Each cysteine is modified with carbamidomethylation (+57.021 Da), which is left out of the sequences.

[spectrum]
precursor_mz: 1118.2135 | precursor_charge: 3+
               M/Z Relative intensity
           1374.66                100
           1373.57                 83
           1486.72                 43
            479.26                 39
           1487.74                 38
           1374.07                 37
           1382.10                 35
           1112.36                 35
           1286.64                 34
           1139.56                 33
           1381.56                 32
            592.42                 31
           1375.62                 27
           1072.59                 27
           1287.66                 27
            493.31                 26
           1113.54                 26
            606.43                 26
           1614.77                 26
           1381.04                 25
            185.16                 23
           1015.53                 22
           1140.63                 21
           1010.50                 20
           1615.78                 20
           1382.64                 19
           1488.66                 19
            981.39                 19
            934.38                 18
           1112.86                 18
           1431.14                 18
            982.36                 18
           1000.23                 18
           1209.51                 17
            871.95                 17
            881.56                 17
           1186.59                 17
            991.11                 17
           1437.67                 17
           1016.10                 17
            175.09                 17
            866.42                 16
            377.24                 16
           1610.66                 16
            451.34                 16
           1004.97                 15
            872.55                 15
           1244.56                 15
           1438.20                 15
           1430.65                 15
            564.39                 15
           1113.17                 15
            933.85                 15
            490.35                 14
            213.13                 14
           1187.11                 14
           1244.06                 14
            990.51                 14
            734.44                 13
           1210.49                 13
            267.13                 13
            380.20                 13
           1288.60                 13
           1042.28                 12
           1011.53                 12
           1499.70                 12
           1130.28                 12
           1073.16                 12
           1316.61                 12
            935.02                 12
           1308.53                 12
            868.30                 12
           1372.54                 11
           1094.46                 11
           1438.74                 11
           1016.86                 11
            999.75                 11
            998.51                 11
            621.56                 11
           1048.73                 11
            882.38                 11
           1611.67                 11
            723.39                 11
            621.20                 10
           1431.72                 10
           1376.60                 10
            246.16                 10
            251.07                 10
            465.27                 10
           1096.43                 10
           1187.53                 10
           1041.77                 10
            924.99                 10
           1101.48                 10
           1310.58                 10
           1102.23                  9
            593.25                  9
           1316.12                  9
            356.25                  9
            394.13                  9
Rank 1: VIE(me)HIMEDLDTNADKQLSFEEFIMLMAR, tentative, 50%; VIEHIME(me)DLDTNADKQLSFEEFIMLMAR, doubtful, 35%
Source protein: Protein S100-A9 (S100A9, P06702); Location: 58-85; Taxon: Homo sapiens; Measured neutral mass: 3351.619 Da
Identified fragments under the best match: 175.09 (y1+); 246.16 (y2+); 377.24 (y3+); 490.35 (y4+); 621.20 (y5+); 734.44 (y6+); 881.56 (y7+); 1010.50 (y8+); 1139.56 (y9+); 1286.64 (y10+); 1373.57 (y11+); 1486.72 (y12+); 1614.77 (y13+); 871.95 (y14++); 1072.59 (y18++); 1130.28 (y19++); 1186.59 (y20++); 1244.56 (y21++); 1308.53 (y22++); 1374.07 (y23++); 1431.14 (y24++); 1499.70 (y25++); 213.13 (b2+); 356.25 (b3+); 493.31 (b4+); 606.43 (b5+); 866.42 (b7+); 981.39 (b8+); 1094.46 (b9+); 1209.51 (b10+); 1310.58 (b11+); 1610.66 (b14+); 933.85 (b16++); 990.51 (b17++); 924.99 (b16-H2O++); 185.16 (a2+); 465.27 (a4+); 1112.36 (parent-H2O+++); 882.38 (y7+ M+1); 1011.53 (y8+ M+1); 1140.63 (y9+ M+1); 1210.49 (b10+ M+1); 1287.66 (y10+ M+1); 1487.74 (y12+ M+1); 1611.67 (b14+ M+1); 1615.78 (y13+ M+1)

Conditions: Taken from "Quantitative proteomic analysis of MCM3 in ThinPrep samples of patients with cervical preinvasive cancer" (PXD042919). The biological material was derived from Homo sapiens. Recorded for this sample: material: cervical cytology cells (ThinPrep liquid-based sample); method: Orbitrap Fusion, DDA. The digest was prepared with trypsin. Expect fragment mass errors of up to 0.5 m/z.